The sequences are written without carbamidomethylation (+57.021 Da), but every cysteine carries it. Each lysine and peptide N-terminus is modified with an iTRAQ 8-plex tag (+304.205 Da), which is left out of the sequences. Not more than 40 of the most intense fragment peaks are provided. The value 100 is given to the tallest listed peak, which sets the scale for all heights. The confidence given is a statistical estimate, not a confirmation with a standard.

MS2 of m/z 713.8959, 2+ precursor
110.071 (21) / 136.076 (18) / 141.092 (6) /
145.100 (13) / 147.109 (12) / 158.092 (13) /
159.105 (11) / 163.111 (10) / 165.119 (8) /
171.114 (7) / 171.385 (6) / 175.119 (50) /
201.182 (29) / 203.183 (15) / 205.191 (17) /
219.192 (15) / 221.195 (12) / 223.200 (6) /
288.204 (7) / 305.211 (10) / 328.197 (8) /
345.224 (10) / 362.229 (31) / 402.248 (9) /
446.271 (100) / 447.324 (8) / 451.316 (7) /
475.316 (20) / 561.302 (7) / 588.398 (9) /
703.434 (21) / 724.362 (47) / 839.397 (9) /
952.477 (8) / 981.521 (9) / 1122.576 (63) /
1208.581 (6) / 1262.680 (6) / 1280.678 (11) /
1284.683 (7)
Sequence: GLLDYDTGIR
Match confidence: 99%
Formula: C56[13C]7H103N16[15N]O20; Monoisotopic mass: 1425.7770 Da; Mass error: +0.1 ppm; Backbone bonds with an ion: 9 of 9; Source protein: Dystonin (DST, A0A452G6L7); Protein positions: 1517-1526; Protein's organism: Capra hircus; Neutral mass: 1425.777 Da
Assignments: {"y1": 175.119, "y2": 288.204, "y3": 345.224, "y4": 446.271, "y5": 561.302, "y6": 724.362, "y7": 839.397, "y8": 952.477, "b1": 362.229, "b2": 475.316, "b3": 588.398, "b4": 703.434, "b6": 981.521, "y1-NH3": 158.092, "y3-NH3": 328.197, "a2": 447.324, "internal GI": 171.114, "imm(Y)": 136.076, "cleaved tag": 305.211}

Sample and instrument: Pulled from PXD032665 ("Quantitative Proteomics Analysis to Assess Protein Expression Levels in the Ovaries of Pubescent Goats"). Source organism: Capra hircus. Conditions of this sample: strain: Anhui white goat; material: ovary; itraq mix: prepubertal and pubertal ovaries. enzyme=trypsin. Analysis was carried out on Q Exactive HF.